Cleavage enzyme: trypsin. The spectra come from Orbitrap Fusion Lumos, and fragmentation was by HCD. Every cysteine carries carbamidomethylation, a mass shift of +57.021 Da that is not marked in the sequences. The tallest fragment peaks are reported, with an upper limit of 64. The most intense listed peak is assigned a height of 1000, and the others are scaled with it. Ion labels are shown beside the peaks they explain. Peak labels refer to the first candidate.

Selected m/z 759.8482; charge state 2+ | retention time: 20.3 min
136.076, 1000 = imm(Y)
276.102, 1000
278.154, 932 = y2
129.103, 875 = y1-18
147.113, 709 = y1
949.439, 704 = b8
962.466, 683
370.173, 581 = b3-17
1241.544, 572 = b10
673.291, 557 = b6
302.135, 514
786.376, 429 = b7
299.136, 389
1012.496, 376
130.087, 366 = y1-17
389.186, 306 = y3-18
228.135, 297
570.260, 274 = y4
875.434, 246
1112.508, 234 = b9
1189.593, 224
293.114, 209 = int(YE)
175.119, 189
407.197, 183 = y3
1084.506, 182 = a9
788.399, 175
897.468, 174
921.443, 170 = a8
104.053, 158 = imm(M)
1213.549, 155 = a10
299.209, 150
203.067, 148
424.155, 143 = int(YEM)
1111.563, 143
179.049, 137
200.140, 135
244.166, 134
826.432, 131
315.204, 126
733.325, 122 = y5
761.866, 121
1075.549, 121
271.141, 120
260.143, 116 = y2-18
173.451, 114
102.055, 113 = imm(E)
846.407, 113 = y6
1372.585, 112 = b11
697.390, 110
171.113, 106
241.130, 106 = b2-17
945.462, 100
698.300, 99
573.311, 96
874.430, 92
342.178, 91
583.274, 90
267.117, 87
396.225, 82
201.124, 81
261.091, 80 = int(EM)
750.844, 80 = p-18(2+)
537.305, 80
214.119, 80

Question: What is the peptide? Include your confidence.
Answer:
1) TREGNDLYYEMK (0.99)